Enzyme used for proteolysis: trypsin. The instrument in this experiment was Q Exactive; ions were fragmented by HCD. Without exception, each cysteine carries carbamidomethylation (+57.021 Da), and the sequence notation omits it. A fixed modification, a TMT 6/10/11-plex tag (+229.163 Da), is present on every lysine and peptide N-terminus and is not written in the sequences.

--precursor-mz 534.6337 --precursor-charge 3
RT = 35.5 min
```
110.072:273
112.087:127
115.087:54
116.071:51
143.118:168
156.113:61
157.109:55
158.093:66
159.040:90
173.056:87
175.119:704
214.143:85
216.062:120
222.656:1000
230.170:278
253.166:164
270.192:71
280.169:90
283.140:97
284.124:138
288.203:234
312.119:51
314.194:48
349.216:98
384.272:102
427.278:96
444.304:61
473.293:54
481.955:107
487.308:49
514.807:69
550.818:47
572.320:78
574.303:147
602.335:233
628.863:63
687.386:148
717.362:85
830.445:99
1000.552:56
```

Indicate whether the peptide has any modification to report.
No modification to report.

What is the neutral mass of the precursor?
The calculation (m/z − 1.00728) × 3 returns 1600.879 Da.

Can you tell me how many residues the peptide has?
11 residues in total.

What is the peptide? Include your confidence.
TIDQNLEDLRR
Est. probability: 0.99
Runners-up: none close

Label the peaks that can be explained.
- R-NH3 immonium, 112.09
- y1-H2O, 157.11
- y1-NH3, 158.09
- y1, 175.12
- y3-NH3++, 214.14
- y3++, 222.66
- cleaved tag, 230.17
- int. LR, 270.19
- y4++, 280.17
- y2-NH3, 314.19
- y3-NH3, 427.28
- b2, 444.30
- b4, 687.39

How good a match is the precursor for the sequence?
Taking 534.6318 as the calculated m/z, the error equals +3.6 ppm.

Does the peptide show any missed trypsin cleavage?
The missed-cleavage count is 1, with no cut after R10.

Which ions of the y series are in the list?
y1, y3 and y4.